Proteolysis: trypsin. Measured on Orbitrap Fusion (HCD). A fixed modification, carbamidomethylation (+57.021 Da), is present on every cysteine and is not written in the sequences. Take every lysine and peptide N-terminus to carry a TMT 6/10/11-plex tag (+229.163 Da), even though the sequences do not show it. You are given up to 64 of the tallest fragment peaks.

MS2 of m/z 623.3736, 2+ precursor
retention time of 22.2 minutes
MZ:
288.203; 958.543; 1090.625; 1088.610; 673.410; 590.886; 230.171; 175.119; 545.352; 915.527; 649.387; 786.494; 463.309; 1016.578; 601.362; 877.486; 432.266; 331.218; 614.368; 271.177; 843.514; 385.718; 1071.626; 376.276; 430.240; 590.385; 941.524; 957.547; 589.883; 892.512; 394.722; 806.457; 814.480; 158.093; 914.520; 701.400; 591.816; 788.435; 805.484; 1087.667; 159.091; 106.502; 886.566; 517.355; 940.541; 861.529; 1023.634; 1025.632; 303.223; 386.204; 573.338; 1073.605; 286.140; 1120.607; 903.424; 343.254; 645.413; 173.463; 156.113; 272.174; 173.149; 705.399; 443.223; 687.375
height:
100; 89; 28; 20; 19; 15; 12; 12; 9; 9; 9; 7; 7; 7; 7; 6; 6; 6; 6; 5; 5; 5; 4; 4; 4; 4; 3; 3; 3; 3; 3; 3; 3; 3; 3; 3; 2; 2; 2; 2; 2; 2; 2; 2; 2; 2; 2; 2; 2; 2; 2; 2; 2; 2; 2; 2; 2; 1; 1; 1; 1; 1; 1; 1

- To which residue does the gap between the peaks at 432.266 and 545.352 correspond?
  The spacing comes out at 113.086. That corresponds to leucine or isoleucine (L/I), residue mass 113.084.

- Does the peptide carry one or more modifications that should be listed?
  The answer is no.

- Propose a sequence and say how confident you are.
  TTLQLGDLR
Conf.: almost certain
Other possibilities: none

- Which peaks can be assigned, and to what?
  175.12 (y_1) | 288.20 (y_2) | 573.34 (y_5) | 701.40 (y_6) | 814.48 (y_7) | 915.53 (y_8) | 331.22 (b_1) | 432.27 (b_2) | 545.35 (b_3) | 673.41 (b_4) | 786.49 (b_5) | 843.51 (b_6) | 958.54 (b_7) | 1071.63 (b_8) | 158.09 (y_1-17) | 271.18 (y_2-17) | 386.20 (y_3-17) | 443.22 (y_4-17) | 941.52 (b_7-17) | 303.22 (a_1) | 517.36 (a_3) | 645.41 (a_4) | 614.37 (parent-18(2+)) | 286.14 (internal-LGD) | 230.17 (cleaved tag)

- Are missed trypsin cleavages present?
  No site was missed.

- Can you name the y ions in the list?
  y1, y2, y5, y6, y7 and y8.

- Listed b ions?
  b1, b2, b3, b4, b5, b6, b7 and b8.

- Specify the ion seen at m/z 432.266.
  The ion observed at m/z 432.266 is b_2. It represents the first 2 residues (TT), charge 1+.